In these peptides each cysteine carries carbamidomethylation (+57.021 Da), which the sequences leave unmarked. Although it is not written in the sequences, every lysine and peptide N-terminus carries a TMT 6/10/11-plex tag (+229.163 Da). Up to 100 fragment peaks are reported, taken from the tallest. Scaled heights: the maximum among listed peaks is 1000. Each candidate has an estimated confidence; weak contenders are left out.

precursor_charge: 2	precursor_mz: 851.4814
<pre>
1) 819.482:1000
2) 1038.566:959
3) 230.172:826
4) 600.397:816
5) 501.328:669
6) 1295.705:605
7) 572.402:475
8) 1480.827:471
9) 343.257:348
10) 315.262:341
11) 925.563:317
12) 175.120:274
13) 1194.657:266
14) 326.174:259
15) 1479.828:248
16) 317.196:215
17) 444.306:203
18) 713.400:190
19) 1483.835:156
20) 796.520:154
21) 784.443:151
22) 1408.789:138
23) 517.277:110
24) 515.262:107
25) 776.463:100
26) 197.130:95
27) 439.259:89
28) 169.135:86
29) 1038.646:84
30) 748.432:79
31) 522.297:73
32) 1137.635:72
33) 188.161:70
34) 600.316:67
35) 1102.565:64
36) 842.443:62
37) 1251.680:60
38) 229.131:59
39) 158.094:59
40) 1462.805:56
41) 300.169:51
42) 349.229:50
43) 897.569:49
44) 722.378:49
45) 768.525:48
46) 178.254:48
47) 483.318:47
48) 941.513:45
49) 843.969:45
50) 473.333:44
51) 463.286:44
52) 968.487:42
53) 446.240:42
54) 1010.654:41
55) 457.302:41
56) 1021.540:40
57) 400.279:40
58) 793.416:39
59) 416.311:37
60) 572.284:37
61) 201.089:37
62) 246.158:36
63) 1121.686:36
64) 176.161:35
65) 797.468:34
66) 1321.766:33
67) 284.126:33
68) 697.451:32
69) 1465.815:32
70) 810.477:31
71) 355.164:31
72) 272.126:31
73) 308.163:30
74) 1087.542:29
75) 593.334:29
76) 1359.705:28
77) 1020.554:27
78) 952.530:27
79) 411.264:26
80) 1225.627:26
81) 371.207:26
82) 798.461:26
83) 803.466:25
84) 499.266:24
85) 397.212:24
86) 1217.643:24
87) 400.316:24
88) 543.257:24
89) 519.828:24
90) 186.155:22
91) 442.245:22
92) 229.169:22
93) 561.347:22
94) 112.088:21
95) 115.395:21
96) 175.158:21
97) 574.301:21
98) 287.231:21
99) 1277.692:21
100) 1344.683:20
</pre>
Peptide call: ITGVPVELM(+15.99)AEAAR 99%
Mods: oxidation on M9; Formula: C71[13C]4H129N18[15N]O23S; Precursor mass error: +8.7 ppm; Explained intensity: 74%; Bonds covered: 13 of 13; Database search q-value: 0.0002; Protein match: Formate dehydrogenase, alpha subunit (Dhaf_1398, B8FNS9); Residues: 483-496; Observed mass: 1700.948 Da; Order not fixed by the main ion series: none
Labelled peaks: imm. R-17 (112.088), y1-17 (158.094), y1 (175.120), y2-17 (229.131), tag ion (230.172), y2 (246.158), internal AEA (272.126), y3-17 (300.169), internal PVE-18 (308.163), a1 (315.262), y3 (317.196), internal PVE (326.174), b1 (343.257), a2 (416.311), internal PVEL (439.259), b2 (444.306), y4 (446.240), a3 (473.333), b3-18 (483.318), y5-18 (499.266), b3 (501.328), y5 (517.277), a4 (572.402), y6-64 (600.316), b4 (600.397), b5 (697.451), y7-64 (713.400), a6 (768.525), b6 (796.520), p-64^2 (819.482), y8-64 (842.443), a7 (897.569), b7 (925.563), y9-64 (941.513), a8 (1010.654), y10-64 (1038.566), b8 (1038.646), y10 (1102.565), b9-64 (1121.686), y11-64 (1137.635), y12-64 (1194.657), y13-64 (1295.705), b11-64 (1321.766), y13 (1359.705)

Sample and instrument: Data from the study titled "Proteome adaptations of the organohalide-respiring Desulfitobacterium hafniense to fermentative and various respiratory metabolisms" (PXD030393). Sample origin: Desulfitobacterium hafniense DCB-2. The sample: strain: DCB-2; material: cells; extract: OFF-Gel peptide fraction; fraction: 02. Digestion enzyme: trypsin. Mass spectrometer Orbitrap Fusion Lumos, fragmentation HCD.